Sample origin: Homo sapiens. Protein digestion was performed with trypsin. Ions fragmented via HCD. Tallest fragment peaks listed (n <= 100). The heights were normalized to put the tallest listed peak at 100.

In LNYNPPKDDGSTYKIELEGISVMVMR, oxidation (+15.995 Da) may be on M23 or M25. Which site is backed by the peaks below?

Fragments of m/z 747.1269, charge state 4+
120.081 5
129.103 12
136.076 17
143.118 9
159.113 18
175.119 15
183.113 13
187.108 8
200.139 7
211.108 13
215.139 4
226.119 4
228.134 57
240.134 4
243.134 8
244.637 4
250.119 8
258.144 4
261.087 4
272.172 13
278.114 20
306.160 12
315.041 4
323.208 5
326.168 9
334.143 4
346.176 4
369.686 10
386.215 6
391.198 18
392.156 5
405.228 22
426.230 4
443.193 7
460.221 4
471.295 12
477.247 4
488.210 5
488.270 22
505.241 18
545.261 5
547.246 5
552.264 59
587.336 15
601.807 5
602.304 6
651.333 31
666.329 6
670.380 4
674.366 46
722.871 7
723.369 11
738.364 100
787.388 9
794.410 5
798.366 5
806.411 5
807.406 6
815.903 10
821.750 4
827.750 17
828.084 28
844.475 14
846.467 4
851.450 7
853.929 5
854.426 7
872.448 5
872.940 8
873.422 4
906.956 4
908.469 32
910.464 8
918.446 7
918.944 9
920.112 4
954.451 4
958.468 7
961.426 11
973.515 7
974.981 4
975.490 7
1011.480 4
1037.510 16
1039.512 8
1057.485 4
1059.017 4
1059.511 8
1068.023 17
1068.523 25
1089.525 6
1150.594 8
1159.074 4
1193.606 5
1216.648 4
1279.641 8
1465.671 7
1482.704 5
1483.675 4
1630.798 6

For y2 at 306.160 and y3 at 405.228, M23 gives a match and placement on M25 gives none. Answer: M23 (LNYNPPKDDGSTYKIELEGISVM[Oxidation]VMR).

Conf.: very high
Assignments: Y immonium (136.076); internal-SV-28 (159.113); y1 (175.119); internal-SV (187.108); a2 (200.139); b2-17 (211.108); internal-IE-28 (215.139); b2 (228.134); internal-GIS-18 (240.134); internal-IE (243.134); internal-NY-28 (250.119); internal-GIS (258.144); internal-NY (278.114); y2 (306.160); internal-PPK (323.208); y5^2+ (326.168); internal-SVM[Oxidation] (334.143); y6^2+ (369.686); b3 (391.198); internal-NYN (392.156); y3 (405.228); y7^2+ (426.230); a4 (477.247); b4-17 (488.210); b4 (505.241); y4 (552.264); y5-64 (587.336); y5 (651.333); y6-64 (674.366); y6 (738.364); y22^3+ (827.750); y22^3+ iso1 (828.084); y8-64 (844.475); y7 (851.450); b15^2+ (853.929); b15^2+ iso1 (854.426); y8 (908.469); b16^2+ (918.446); b16^2+ iso1 (918.944); y24^3+ (920.112); y9-64 (973.515); b17^2+ (974.981); b17^2+ iso1 (975.490); y9 (1037.510); b18^2+ (1039.512); b9 (1057.485); b19-18^2+ (1059.017); b19-17^2+ (1059.511); b19^2+ (1068.023); b19^2+ iso1 (1068.523); y10 (1150.594); b21-18^2+ (1159.074); y11 (1279.641); b13 (1465.671)